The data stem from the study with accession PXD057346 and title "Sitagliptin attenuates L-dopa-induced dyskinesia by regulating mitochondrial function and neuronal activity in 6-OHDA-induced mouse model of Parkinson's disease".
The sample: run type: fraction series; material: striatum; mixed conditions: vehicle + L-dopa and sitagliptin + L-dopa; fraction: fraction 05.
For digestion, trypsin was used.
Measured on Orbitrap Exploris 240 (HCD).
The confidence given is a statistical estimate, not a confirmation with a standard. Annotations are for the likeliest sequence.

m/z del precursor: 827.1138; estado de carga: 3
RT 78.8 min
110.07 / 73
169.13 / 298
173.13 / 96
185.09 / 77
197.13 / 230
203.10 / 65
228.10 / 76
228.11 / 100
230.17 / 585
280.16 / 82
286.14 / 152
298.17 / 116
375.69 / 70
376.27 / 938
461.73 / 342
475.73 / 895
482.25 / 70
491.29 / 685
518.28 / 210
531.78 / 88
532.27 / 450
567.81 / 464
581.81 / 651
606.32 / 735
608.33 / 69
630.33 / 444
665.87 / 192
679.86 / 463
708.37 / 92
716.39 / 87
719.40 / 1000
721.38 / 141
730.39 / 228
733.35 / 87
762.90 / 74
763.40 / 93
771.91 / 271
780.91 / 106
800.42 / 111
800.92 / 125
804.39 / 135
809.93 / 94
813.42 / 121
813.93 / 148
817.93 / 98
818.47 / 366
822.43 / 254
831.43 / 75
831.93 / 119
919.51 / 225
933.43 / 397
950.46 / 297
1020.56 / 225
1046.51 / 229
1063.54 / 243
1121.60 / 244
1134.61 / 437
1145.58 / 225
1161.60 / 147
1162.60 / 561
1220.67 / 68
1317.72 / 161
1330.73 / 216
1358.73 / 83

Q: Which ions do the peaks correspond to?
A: 376.27 = y1, 491.29 = y2, 606.32 = y3, 719.40 = y4, 818.47 = y5, 919.51 = y6, 1020.56 = y7, 1121.60 = y8, 1220.67 = y9, 1317.72 = y10, 375.69 = b4++, 950.46 = b6, 475.73 = b6++, 1063.54 = b7, 532.27 = b7++, 1162.60 = b8, 581.81 = b8++, 630.33 = b9++, 1358.73 = b10, 679.86 = b10++, 730.39 = b11++, 780.91 = b12++, 831.43 = b13++, 733.35 = b4-NH3, 804.39 = b5-NH3, 933.43 = b6-NH3, 1046.51 = b7-NH3, 1145.58 = b8-NH3, 721.38 = b11-H2O++, 771.91 = b12-H2O++, 822.43 = b13-H2O++, 1134.61 = a8, 1330.73 = a10, 169.13 = VP-CO internal, 185.09 = TT-H2O internal, 197.13 = VP internal, 203.10 = TT internal, 280.16 = PVT-H2O internal, 298.17 = PVT internal, 230.17 = whole tag, 831.93 = b13++ M+1

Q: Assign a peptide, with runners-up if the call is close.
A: [TMT6plex]-GC[Carbamidomethyl]FRAEIVPVTTTVLDDK[TMT6plex]
Assignment confidence: secure

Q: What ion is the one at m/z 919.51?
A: It is y6 at m/z 919.51: the last 6 residues (TVLDDK), charge 1+.

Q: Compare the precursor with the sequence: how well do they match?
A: Error in ppm: -14.6 (calculated m/z 827.1259).

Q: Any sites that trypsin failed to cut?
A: Yes, 1; the enzyme did not cut after R4.

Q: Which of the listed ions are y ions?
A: y1, y2, y3, y4, y5, y6, y7, y8, y9 and y10.